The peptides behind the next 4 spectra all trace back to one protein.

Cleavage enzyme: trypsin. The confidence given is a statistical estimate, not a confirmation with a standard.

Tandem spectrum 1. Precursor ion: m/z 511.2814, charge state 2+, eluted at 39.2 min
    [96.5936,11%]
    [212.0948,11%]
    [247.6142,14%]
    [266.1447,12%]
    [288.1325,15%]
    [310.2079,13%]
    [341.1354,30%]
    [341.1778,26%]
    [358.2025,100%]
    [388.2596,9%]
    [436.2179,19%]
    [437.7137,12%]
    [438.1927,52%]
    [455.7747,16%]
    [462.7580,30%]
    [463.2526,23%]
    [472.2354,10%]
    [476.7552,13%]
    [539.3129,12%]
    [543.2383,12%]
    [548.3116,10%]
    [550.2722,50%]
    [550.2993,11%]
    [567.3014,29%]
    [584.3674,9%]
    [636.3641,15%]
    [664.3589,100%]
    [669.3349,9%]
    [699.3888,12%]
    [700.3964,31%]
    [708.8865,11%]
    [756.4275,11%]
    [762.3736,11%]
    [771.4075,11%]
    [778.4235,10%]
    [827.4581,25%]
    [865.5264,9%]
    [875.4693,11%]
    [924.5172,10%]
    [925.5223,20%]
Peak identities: 358.2025 y3, 584.3674 y5, 699.3888 y6, 756.4275 y7, 827.4581 y8, 924.5172 y9, 462.7580 y9^2+, 266.1447 b3, 438.1927 b5, 664.3589 b7, 875.4693 b9, 341.1778 y3-17, 636.3641 a7
Candidate sequences: {"PPAGDILPNK": "99%"}

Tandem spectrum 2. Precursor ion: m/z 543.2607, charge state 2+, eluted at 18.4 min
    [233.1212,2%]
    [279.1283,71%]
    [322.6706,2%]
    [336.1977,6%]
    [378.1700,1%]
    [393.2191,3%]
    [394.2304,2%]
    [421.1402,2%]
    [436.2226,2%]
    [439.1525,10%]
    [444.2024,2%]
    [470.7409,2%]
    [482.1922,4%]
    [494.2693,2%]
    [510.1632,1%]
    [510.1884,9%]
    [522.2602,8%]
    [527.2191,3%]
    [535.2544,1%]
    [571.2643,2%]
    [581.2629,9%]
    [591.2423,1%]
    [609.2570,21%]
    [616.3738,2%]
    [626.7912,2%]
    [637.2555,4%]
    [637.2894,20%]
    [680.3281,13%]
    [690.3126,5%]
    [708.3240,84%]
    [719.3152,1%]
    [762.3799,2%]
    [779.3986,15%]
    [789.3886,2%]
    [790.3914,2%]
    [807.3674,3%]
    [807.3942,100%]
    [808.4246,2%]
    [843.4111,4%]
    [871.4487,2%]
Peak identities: 279.1283 y2, 444.2024 y8^2+, 336.1977 b3, 393.2191 b4, 522.2602 b5, 637.2894 b6, 708.3240 b7, 807.3942 b8, 690.3126 b7-18, 789.3886 b8-18, 494.2693 a5, 680.3281 a7, 779.3986 a8, 439.1525 int. HGED
Candidate sequences: {"VVHGEDAVPY": "99%"}

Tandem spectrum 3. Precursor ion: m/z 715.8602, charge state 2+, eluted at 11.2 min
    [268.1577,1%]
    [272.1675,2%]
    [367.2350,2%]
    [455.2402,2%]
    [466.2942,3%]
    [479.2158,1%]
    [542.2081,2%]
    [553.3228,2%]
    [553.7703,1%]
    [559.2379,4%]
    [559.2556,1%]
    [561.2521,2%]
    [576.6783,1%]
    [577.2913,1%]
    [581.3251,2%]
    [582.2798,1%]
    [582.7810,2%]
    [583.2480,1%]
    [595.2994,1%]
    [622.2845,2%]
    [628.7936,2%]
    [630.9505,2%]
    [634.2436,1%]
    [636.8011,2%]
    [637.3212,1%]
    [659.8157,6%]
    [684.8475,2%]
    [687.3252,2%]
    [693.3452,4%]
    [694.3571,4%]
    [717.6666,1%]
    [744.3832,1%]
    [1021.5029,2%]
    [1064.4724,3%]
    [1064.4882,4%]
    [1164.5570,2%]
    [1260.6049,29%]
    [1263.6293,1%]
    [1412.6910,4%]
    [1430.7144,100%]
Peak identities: 559.2379 y4, 687.3252 y5, 1064.4882 y8, 582.2798 y9^2+, 1260.6049 y10, 367.2350 b3, 466.2942 b4, 581.3251 b5, 744.3832 b6, 628.7936 b10^2+, 542.2081 y4-17, 622.2845 y10-17^2+, 1430.7144 precursor
Candidate sequences: {"[+57.0215]-LPVVDYKHC[+57.0215]SR": "85%", "something unlisted": "15%"}

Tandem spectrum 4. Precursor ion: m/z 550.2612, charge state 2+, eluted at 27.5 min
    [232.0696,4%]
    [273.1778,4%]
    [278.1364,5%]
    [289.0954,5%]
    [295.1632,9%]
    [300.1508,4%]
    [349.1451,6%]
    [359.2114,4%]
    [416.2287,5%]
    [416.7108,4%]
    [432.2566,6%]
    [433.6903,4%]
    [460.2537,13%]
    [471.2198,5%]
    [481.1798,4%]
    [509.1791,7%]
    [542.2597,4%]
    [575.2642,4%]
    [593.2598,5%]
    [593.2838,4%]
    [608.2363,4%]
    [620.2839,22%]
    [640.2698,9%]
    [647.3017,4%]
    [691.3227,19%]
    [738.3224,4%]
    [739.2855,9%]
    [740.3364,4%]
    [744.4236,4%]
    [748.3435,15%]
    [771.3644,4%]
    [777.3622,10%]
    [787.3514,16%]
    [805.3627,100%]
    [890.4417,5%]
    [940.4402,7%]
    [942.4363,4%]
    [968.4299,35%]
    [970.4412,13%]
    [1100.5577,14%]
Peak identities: 295.1632 y2, 640.2698 y6, 460.2537 b4, 620.2839 b5, 691.3227 b6, 748.3435 b7, 805.3627 b8, 968.4299 b9, 787.3514 b8-18, 289.0954 int. C[+57.0215]AG, 349.1451 int. AGGY
Candidate sequences: {"KTMVC[+57.0215]AGGYI": "99%"}

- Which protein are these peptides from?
  Chymotrypsin-like elastase family member 3A (CELA3A, P09093, Homo sapiens).

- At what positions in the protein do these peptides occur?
  VVHGEDAVPY (29-38), PPAGDILPNK (145-154), LPVVDYKHCSR (180-190), KTMVCAGGYI (200-209).

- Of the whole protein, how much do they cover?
  41 of its 270 residues (15%).